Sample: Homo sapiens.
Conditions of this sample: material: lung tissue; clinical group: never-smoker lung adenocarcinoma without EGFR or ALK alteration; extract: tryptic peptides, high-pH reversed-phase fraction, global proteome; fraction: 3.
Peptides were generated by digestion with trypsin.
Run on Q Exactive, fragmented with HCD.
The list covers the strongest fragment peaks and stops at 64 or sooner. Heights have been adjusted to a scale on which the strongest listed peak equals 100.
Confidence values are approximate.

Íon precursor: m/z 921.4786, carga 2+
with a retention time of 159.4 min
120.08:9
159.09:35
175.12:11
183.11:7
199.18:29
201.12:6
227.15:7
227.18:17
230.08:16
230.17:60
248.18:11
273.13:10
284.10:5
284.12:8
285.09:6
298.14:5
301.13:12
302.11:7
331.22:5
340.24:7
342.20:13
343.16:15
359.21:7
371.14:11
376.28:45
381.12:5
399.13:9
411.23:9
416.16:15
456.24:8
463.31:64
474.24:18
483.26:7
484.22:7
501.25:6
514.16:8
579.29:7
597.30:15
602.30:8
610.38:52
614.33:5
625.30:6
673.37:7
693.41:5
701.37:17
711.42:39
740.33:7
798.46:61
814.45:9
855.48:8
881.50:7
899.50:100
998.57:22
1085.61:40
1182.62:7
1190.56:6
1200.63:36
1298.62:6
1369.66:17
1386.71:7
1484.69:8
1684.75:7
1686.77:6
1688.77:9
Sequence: LLDNWDSVTSTFSK(tmt)
Assignment confidence: high, 99%
Next best: none
Modified residues: a TMT 6/10/11-plex tag on K14; Monoisotopic mass: 1840.9410 Da; Precursor mass error: +0.9 ppm; Matched intensity: 72%; Backbone bonds with an ion: 12 of 13; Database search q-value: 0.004; Taxon: Homo sapiens; Precursor neutral mass: 1840.943 Da
Fragment ions:
  899.50 y6
  463.31 y2
  798.46 y5
  230.17 intact tag
  610.38 y3
  376.28 y1
  1085.61 y8
  711.42 y4
  1200.63 y9
  159.09 immonium W
  199.18 a2
  998.57 y7
  227.18 b2
  230.08 internal DN
  416.16 internal DNW
  343.16 internal LDN
  342.20 b3
  301.13 internal NW
  273.13 internal NW-CO
  120.08 immonium F
  456.24 b4
  1182.62 y9-H2O
  1386.71 y10
  183.11 internal VT-H2O
  881.50 y6-H2O
  740.33 b6-NH3
  302.11 internal WD
  625.30 b5-NH3
  201.12 internal VT
  693.41 y4-H2O